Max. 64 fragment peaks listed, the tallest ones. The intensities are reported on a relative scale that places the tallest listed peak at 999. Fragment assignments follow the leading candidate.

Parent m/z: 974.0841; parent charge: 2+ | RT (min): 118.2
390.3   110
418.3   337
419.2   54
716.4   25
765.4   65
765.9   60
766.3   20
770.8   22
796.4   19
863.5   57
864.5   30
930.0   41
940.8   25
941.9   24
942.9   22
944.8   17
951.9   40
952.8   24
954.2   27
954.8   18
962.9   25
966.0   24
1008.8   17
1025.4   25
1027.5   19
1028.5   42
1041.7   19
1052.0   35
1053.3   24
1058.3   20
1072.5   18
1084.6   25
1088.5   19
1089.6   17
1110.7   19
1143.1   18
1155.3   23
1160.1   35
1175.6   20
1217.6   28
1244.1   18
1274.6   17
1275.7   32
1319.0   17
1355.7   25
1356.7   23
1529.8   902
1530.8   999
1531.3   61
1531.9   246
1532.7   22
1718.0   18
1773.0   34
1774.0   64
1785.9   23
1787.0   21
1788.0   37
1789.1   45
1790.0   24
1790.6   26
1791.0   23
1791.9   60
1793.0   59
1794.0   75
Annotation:
  716.4 y(6)
  863.5 y(7) +F
  1217.6 y(10) +QLI
  1529.8 y(14)
  765.4 y(14)²⁺
  418.3 b(1) +[+304.2071]-I
  1084.6 b(8)
  1773.0 b(14)
  390.3 a(1)
  419.2 b(1)+i
  864.5 y(7)+i
  1530.8 y(14)+i
Best candidate: [+304.2071]-IPGTGQLIFTIVIDR
Certainty: 0.99
Elemental formula: C84[13C]7H152N20[15N]2O24 | Calculated monoisotopic mass: 1946.1525 Da | Mass error: +0.6 ppm | Bonds covered: 5 of 14 | Source protein: Polymeric immunoglobulin receptor (PIGR, F6WY82) | Organism: Macaca mulatta | Observed mass: 1946.154 Da | Order not fixed by the main ion series: P2-G5, Q6-I8, T10-D14

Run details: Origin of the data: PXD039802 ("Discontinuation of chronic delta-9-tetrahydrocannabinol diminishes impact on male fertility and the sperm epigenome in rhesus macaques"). The sample was obtained from Macaca mulatta. Recorded for this sample: run type: fraction series; material: seminal fluid; mixed conditions: pre-THC, moderate THC, heavy THC and post-discontinuation samples plus pooled reference. Cleavage enzyme: trypsin. Recorded on Orbitrap Fusion. MS2 resolution: low (0.5 m/z tolerance).